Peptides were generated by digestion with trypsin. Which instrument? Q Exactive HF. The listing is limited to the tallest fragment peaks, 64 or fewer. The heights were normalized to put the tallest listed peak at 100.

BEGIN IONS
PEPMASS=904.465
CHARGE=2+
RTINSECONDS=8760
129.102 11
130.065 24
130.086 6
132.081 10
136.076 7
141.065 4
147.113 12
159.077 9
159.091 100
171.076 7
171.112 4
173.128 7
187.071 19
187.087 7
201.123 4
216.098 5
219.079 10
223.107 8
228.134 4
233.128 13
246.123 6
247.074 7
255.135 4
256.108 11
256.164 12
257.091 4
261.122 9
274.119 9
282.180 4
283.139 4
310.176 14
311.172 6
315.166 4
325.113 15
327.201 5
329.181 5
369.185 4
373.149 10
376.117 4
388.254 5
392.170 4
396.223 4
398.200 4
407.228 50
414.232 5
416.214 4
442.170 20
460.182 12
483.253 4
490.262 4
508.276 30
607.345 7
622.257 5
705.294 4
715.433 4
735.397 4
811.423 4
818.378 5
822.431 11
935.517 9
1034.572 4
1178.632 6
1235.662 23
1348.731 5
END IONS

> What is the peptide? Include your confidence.
GEWSIGGSVLSQVTPYK (firm, 99%)

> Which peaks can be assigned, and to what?
159.091 = imm(W) | 407.228 = y3 | 508.276 = y4 | 1235.662 = y12 | 442.170 = b4-H2O | 187.071 = b2 | 310.176 = y2 | 233.128 = internal-PY-CO | 460.182 = b4 | 147.113 = y1 | 256.108 = internal-WS-H2O | 822.431 = y7 | 129.102 = y1-H2O | 373.149 = b3 | 274.119 = internal-WS | 261.122 = internal-PY | 935.517 = y8 | 159.077 = a2 | 607.345 = y5 | 136.076 = imm(Y) | 173.128 = internal-SI-CO | 1178.632 = y11 | 311.172 = internal-LSQ-H2O | 246.123 = internal-WS-CO | 130.086 = y1-NH3 | 216.098 = internal-SQ | 329.181 = internal-LSQ | 1348.731 = y13 | 171.112 = internal-IG | 315.166 = internal-SQV | 228.134 = internal-QV | 201.123 = internal-SI | 490.262 = y4-H2O | 811.423 = y15++ | 416.214 = internal-SQVT | 1034.572 = y9 | 735.397 = y6

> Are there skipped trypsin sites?
It has none.

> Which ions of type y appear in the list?
y1, y2, y3, y4, y5, y6, y7, y8, y9, y11, y12, y13 and y15.

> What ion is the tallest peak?
That's imm(W) at m/z 159.091, in other words the immonium ion of tryptophan.

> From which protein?
MltA-interacting protein (mipA, B4EXT9, Proteus mirabilis), residues 24 to 40.